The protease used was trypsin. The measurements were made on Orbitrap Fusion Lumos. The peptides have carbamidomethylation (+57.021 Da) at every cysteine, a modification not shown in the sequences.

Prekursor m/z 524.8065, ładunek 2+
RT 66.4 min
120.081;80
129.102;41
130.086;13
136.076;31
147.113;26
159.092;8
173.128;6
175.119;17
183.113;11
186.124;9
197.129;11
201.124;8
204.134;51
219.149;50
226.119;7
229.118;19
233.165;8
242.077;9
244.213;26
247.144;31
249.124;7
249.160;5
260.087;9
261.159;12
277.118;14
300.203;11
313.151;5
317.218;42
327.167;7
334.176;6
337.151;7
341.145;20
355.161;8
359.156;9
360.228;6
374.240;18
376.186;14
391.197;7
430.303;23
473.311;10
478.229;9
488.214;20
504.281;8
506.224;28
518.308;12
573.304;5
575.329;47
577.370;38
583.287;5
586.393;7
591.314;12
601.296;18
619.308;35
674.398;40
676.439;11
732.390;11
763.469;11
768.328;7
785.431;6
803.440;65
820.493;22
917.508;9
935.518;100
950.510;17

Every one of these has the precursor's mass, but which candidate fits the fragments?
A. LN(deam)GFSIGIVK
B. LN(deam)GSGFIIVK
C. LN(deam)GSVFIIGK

LN(deam)GSVFIIGK, choice C. For the b and y ions, the match counts are 6 for A, 7 for B and 12 for C.

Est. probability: 0.99
Interpreted peaks:
m/z 147.113: y1 +K
m/z 204.134: y2 +G
m/z 317.218: y3 +I
m/z 430.303: y4 +I
m/z 577.370: y5 +F
m/z 676.439: y6 +V
m/z 763.469: y7 +S
m/z 820.493: y8 +G
m/z 935.518: y9 +N(deam)
m/z 229.118: b2 +LN(deam)
m/z 619.308: b6
m/z 732.390: b7 +I
m/z 129.102: y1-18
m/z 130.086: y1-17
m/z 186.124: y2-18
m/z 917.508: y9-18
m/z 355.161: b4-18
m/z 601.296: b6-18
m/z 201.124: a2
m/z 591.314: a6
m/z 219.149: VF-28 internal
m/z 233.165: FI-28 internal
m/z 242.077: N(deam)GS-18 internal
m/z 247.144: VF internal
m/z 260.087: N(deam)GS internal
m/z 261.159: FI internal
m/z 334.176: SVF internal
m/z 359.156: N(deam)GSV internal
m/z 360.228: VFI internal
m/z 391.197: GSVF internal
m/z 473.311: VFII internal
m/z 120.081: immonium F